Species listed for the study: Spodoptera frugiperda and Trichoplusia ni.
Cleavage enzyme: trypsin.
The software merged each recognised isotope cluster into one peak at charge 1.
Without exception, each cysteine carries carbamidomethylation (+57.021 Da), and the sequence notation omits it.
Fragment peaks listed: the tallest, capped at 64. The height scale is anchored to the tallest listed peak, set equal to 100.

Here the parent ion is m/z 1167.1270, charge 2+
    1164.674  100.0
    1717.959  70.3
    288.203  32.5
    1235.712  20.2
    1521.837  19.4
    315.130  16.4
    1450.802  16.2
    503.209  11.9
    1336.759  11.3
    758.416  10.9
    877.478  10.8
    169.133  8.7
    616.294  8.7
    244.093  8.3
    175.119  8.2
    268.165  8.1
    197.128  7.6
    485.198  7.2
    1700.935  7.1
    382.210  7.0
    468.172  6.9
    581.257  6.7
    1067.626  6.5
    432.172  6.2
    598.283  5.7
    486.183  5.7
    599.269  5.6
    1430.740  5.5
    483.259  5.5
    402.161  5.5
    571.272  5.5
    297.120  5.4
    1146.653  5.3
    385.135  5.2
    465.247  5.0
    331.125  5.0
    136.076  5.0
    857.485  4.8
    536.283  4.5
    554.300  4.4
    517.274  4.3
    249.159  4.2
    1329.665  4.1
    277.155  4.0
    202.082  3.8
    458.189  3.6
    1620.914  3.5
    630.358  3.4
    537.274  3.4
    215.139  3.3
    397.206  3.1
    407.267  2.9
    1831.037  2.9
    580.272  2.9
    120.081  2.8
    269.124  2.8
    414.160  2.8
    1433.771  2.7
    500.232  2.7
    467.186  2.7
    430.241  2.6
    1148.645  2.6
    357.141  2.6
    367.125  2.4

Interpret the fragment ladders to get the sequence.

The 2+ precursor at m/z 1167.1270 corresponds to a neutral mass of 2332.239 Da.

For the y series, read from the C-terminus and start from water plus a proton (19.018):
y1 175.119: +156.101 = R
y2 288.203: +113.084 = L/I
y4 517.274: +229.071 = perhaps D + N (order unknown)
y5 630.358: +113.084 = L/I
y6 758.416: +128.058 = Q
y7 857.485: +99.069 = V
y9 1067.626: +210.141 = perhaps L/I + P (order unknown)
y10 1164.674: +97.048 = P
y11 1235.712: +71.038 = A
y12 1336.759: +101.047 = T
y13 1450.802: +114.043 = N
y14 1521.837: +71.035 = A
y15 1620.914: +99.077 = V
y16 1717.959: +97.045 = P
y17 1831.037: +113.078 = L/I
Gap from the last y ion to MH+: 502.21 = a stretch that the mass alone does not identify

b series, read from the N-terminus, starting from a proton (1.007):
b ion 432.172: +431.165 = a stretch that the mass alone does not identify
b ion 503.209: +71.037 = A
b ion 616.294: +113.085 = L/I

Combined: {431.165}ALPVANTAP{210.141}VQL{229.071}LR. These steps give only the mass of each gap. Read L as L or I.

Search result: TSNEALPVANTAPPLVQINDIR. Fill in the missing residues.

431.165 = TSNE (calculated 431.165)
210.141 = PL (calculated 210.137)
229.071 = ND (calculated 229.070)
Peptide mass: 2332.239 Da (calculated).

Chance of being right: 99%
Peak identities:
m/z 169.133: internal PV-28
m/z 175.119: y1
m/z 197.128: internal PV
m/z 202.082: internal SN
m/z 244.093: internal NE
m/z 268.165: internal PVA
m/z 288.203: y2
m/z 297.120: internal NEA-18
m/z 315.130: internal NEA
m/z 331.125: internal SNE
m/z 382.210: internal PVAN
m/z 402.161: internal SNEA
m/z 407.267: internal PPLV
m/z 414.160: b4-18
m/z 432.172: b4
m/z 483.259: internal PVANT
m/z 485.198: b5-18
m/z 486.183: b5-17
m/z 503.209: b5
m/z 517.274: y4
m/z 598.283: b6-18
m/z 599.269: b6-17
m/z 616.294: b6
m/z 630.358: y5
m/z 758.416: y6
m/z 857.485: y7
m/z 1067.626: y9
m/z 1146.653: y10-18
m/z 1164.674: y10
m/z 1235.712: y11
m/z 1336.759: y12
m/z 1433.771: y13-17
m/z 1450.802: y13
m/z 1521.837: y14
m/z 1620.914: y15
m/z 1700.935: y16-17
m/z 1717.959: y16
m/z 1831.037: y17